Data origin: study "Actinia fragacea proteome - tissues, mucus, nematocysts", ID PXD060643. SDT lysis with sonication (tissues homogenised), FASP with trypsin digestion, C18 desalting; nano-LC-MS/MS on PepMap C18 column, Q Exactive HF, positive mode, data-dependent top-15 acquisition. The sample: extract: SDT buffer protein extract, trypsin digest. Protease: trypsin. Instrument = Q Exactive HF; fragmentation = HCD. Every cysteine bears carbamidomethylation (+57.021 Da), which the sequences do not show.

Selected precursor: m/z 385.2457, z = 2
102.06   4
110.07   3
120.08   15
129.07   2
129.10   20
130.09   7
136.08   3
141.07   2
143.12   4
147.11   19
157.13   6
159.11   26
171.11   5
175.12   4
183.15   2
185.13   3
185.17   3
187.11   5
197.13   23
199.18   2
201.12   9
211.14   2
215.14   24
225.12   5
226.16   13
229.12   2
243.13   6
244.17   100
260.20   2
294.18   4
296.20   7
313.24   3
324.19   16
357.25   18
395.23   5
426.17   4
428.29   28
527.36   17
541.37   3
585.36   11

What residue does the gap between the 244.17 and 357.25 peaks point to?
gap=113.08; residue=leucine or isoleucine (L/I); residue mass=113.08

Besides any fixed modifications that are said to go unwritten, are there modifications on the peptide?
No, none to report.

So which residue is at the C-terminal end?
It is lysine (K).

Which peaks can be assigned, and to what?
| m/z | ion |
|---|---|
| 147.11 | y(1) +K |
| 244.17 | y(2) +P |
| 357.25 | y(3) +L |
| 428.29 | y(4) +A |
| 527.36 | y(5) +V |
| 243.13 | b(2) +EL |
| 129.10 | y(1)-H2O |
| 130.09 | y(1)-NH3 |
| 226.16 | y(2)-H2O |
| 225.12 | b(2)-H2O |
| 324.19 | b(3)-H2O |
| 395.23 | b(4)-H2O |
| 102.06 | a(1) |
| 215.14 | a(2) |
| 143.12 | internal VA-CO |
| 157.13 | internal AL-CO |
| 171.11 | internal VA |
| 183.15 | internal LP-CO |
| 185.13 | internal AL |
| 211.14 | internal LP |

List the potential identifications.
ELVALPK
Confidence: 98%

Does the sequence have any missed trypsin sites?
Zero.

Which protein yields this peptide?
Leucine-rich repeat-containing protein 59-like (LOC116300275, A0A6P8IE77, Actinia tenebrosa), residues 33 to 39.

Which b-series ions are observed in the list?
b2.